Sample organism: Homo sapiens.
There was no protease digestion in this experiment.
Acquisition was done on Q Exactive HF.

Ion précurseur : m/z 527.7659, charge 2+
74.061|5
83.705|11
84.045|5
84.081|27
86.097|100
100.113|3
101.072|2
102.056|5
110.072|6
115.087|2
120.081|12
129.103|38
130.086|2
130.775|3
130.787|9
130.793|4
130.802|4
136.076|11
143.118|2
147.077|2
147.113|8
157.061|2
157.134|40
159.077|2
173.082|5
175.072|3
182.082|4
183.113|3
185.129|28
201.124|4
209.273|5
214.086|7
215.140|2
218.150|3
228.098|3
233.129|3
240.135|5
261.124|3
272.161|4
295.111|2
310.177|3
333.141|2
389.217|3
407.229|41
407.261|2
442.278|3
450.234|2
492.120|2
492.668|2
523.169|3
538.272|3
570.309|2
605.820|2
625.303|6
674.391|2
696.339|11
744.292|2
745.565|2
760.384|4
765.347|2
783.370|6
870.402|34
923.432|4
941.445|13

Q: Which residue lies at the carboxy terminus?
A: Lysine (K)

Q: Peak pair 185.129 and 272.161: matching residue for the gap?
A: The two peaks differ by 87.032; this matches serine (S), residue mass 87.032.

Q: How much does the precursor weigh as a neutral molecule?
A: Result 1053.517 Da; calc: (m/z − 1.00728) × 2.

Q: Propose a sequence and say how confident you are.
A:
1. IASSASMPYK, probability 99%

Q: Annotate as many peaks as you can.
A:
* 147.113 = y1
* 310.177 = y2
* 407.229 = y3
* 538.272 = y4
* 625.303 = y5
* 696.339 = y6
* 783.370 = y7
* 870.402 = y8
* 941.445 = y9
* 185.129 = b2
* 272.161 = b3
* 129.103 = y1-H2O
* 130.086 = y1-NH3
* 389.217 = y3-H2O
* 923.432 = y9-H2O
* 157.134 = a2
* 147.077 = internal SS-CO
* 157.061 = internal SS-H2O
* 159.077 = internal AS
* 175.072 = internal SS
* 233.129 = internal PY-CO
* 261.124 = internal PY
* 333.141 = internal SSAS
* 84.081 = imm(K-NH3)
* 86.097 = imm(L/I)
* 136.076 = imm(Y)

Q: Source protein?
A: E3 ubiquitin-protein ligase UBR5 (UBR5, O95071), residues 623 to 632.